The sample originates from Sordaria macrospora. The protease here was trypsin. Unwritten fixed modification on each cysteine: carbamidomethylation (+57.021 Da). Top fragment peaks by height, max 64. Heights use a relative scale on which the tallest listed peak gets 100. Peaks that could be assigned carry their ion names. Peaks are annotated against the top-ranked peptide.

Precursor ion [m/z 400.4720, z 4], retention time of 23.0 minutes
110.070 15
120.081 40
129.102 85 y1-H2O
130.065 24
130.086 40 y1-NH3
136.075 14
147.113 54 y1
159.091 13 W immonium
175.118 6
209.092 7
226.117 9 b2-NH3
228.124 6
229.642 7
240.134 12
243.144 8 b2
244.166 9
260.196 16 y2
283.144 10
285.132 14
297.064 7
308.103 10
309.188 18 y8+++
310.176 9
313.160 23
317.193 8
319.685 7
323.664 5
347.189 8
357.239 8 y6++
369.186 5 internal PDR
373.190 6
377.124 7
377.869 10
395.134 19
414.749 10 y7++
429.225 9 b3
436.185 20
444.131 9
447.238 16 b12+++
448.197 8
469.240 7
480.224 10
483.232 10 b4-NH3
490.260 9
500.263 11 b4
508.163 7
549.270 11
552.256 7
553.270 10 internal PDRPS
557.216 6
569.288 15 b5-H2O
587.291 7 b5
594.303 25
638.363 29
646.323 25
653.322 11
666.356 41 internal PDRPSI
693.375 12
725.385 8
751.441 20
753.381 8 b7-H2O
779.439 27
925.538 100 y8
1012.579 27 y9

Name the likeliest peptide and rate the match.
NKWASSPDRPSILK (very strong, 99%)